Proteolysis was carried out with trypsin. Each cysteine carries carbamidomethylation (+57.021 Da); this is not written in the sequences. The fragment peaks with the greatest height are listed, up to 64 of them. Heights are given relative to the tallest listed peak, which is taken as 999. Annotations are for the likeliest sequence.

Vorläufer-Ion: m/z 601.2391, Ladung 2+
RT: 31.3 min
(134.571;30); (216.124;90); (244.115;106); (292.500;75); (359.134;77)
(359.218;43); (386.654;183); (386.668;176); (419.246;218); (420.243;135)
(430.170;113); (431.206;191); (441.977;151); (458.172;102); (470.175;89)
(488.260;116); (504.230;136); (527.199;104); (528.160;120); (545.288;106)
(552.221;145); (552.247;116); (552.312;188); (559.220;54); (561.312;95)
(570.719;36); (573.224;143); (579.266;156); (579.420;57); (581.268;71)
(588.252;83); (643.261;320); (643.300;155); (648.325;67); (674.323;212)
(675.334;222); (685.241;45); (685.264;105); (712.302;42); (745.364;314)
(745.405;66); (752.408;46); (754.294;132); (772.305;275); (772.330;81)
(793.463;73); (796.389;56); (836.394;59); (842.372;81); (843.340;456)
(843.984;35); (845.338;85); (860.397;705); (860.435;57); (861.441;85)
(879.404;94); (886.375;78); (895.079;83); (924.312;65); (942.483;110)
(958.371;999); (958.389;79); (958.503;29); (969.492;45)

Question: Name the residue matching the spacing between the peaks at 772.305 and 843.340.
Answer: The interval measures 71.035 and matches alanine (A), residue mass 71.037.

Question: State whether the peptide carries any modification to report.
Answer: Yes. Reportable: phosphorylation on S7.

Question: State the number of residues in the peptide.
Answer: Residue count: 10.

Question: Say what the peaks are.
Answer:
419.25 y3 +PFR
643.26 y5 +GS(+79.97)
772.31 y6 +E
386.65 y6 2+
843.34 y7 +A
958.37 y8 +D
359.13 b3 +GWD
430.17 b4 +A
559.22 b5 +E
488.26 y4-H3PO4
545.29 y5-H3PO4
674.32 y6-H3PO4
754.29 y6-H2O
745.36 y7-H3PO4
860.40 y8-H3PO4
685.26 b7-H3PO4
552.25 parent-H3PO4 2+

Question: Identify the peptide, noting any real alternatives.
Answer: GWDAEGS(+79.97)PFR
Estimated probability: 99%

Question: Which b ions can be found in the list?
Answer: b3, b4 and b5.

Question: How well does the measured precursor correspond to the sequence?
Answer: The mass error is +2.9 ppm, as the calculated m/z is 601.2373.